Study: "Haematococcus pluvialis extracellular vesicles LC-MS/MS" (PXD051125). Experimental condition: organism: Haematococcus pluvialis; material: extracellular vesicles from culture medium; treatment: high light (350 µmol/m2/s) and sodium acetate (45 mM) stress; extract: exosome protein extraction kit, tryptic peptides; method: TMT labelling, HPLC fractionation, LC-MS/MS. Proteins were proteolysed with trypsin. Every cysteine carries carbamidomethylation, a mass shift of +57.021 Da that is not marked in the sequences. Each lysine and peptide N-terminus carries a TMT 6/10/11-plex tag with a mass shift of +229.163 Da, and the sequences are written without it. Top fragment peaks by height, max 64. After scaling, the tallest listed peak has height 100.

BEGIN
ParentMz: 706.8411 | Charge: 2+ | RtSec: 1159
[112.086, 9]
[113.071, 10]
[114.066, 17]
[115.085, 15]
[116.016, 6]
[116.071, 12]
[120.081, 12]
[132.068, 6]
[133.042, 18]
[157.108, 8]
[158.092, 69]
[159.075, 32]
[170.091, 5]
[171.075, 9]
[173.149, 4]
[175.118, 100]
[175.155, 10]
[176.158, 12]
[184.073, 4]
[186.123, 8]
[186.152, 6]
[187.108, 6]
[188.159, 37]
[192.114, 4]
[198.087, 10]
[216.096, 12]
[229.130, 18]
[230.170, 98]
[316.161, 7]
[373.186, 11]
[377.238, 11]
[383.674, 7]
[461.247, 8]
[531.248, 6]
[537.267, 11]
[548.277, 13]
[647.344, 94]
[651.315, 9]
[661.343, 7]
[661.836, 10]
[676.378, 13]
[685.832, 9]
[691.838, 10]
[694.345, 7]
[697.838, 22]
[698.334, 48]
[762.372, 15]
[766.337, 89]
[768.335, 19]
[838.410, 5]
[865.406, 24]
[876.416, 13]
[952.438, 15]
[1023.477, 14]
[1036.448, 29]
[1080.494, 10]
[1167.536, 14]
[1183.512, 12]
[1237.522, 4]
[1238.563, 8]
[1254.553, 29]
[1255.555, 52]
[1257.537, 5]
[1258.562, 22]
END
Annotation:
175.118,y1
461.247,y5
548.277,y6
647.344,y7
762.372,y8
876.416,y9
1036.448,y10
377.238,b1
537.267,b2
651.315,b3
766.337,b4
865.406,b5
952.438,b6
1023.477,b7
1080.494,b8
1167.536,b9
1238.563,b10
157.108,y1-H2O
158.092,y1-NH3
229.130,y2-NH3
316.161,y3-NH3
373.186,y4-NH3
531.248,y6-NH3
697.838,precursor-H2O++
698.334,precursor-NH3++
159.075,int(SA)
187.108,int(VS)
198.087,int(SAG-H2O)
216.096,int(SAG)
112.086,R-NH3 immonium
120.081,F immonium
133.042,C(cam) immonium
230.170,intact tag
Likeliest peptide: FCNDVSAGSAR
Confidence: 0.99
Modified residues: only the fixed ones | Theoretical neutral mass: 1411.6717 Da | Precursor error: -2.9 ppm | Intensity explained: 70% | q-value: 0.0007 | Measured neutral mass: 1411.668 Da